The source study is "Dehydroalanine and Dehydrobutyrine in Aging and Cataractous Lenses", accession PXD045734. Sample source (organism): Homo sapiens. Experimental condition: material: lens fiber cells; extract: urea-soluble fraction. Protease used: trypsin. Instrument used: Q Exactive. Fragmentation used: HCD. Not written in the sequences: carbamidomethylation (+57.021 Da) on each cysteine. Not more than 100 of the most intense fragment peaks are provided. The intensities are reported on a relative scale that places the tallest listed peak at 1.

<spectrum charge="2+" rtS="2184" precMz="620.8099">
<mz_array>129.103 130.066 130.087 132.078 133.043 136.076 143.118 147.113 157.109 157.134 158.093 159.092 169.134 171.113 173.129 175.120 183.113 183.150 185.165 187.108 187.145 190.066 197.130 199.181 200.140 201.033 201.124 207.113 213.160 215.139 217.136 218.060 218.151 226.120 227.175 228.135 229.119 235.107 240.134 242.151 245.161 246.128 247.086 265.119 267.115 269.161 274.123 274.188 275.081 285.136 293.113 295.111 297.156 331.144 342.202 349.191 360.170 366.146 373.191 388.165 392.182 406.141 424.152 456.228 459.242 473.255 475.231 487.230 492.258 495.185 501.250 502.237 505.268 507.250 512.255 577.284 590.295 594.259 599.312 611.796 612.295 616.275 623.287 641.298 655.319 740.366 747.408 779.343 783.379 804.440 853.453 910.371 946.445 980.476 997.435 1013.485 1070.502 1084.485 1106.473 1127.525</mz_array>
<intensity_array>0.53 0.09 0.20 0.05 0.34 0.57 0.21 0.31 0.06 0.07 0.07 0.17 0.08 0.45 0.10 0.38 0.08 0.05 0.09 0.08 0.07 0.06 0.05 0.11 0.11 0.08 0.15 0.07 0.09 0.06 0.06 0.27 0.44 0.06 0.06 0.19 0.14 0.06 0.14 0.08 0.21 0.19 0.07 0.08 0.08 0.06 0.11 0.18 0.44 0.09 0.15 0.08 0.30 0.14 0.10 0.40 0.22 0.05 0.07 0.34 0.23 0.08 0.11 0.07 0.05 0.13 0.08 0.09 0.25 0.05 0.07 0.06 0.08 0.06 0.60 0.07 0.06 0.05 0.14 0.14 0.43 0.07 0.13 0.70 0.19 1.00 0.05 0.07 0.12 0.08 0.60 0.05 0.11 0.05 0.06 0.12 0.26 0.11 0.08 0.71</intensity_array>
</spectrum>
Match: LGGCLVEYMAK
Chance of being right: 0.99
Also possible: nothing close
PTMs: only the fixed ones | Chemical formula: C54H89N13O16S2 | Calculated monoisotopic mass: 1239.5992 Da | Error: +4.9 ppm | Protein: Phakinin (BFSP2, Q13515) | Location: 111-121 | Cleavage: one end was not made by the enzyme | Order not shown by the fragments: none
Marked peaks: 147.113 is y1; 218.151 is y2; 349.191 is y3; 512.255 is y4; 641.298 is y5; 740.366 is y6; 853.453 is y7; 1013.485 is y8; 507.250 is y8++; 1070.502 is y9; 1127.525 is y10; 171.113 is b2; 228.135 is b3; 388.165 is b4; 501.250 is b5; 129.103 is y1-H2O; 130.087 is y1-NH3; 201.124 is y2-NH3; 623.287 is y5-H2O; 143.118 is a2; 200.140 is a3; 360.170 is a4; 473.255 is a5; 612.295 is precursor-NH3++; 185.165 is internal-LV-CO; 190.066 is internal-GC-CO; 213.160 is internal-LV; 218.060 is internal-GC; 229.119 is internal-VE; 246.128 is internal-CL-CO; 265.119 is internal-EY-CO; 267.115 is internal-YM-CO; 274.123 is internal-CL; 275.081 is internal-GGC; 293.113 is internal-EY; 295.111 is internal-YM; 331.144 is internal-GCL; 342.202 is internal-LVE; 366.146 is internal-YMA; 373.191 is internal-CLV; 392.182 is internal-VEY; 406.141 is internal-EYM-H2O; 424.152 is internal-EYM; 502.237 is internal-CLVE; 505.268 is internal-LVEY; 133.043 is imm(C(cam)); 136.076 is imm(Y)